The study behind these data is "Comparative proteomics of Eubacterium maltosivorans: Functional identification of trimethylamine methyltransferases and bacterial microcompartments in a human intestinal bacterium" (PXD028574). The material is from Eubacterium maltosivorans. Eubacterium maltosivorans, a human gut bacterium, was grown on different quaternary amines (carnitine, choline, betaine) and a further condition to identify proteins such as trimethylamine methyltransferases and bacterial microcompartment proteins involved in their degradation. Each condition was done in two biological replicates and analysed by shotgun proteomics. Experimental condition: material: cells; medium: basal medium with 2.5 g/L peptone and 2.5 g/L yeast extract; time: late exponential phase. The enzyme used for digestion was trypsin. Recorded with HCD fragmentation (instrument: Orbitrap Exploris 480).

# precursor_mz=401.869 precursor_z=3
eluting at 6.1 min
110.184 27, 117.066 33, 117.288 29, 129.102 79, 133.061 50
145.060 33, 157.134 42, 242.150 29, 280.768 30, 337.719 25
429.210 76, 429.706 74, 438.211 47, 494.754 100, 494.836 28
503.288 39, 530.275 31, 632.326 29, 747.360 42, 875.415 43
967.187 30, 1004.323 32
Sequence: GSALQDEAKER [99%]
Calculated monoisotopic mass: 1202.5891 Da
Matched intensity: 53%
Bonds covered: 6 of 10
Protein match: Radical SAM protein (CPZ25_007515, A0A4P9C6Y1)
Protein positions: 94-104
Observed mass: 1202.585 Da
What each peak is: y4 = 503.288; y5 = 632.326; y6 = 747.360; y7 = 875.415; y7²⁺ = 438.211; y8²⁺ = 494.754; y9²⁺ = 530.275; b2 = 145.060; y7-H2O²⁺ = 429.210; a2 = 117.066; internal LQ = 242.150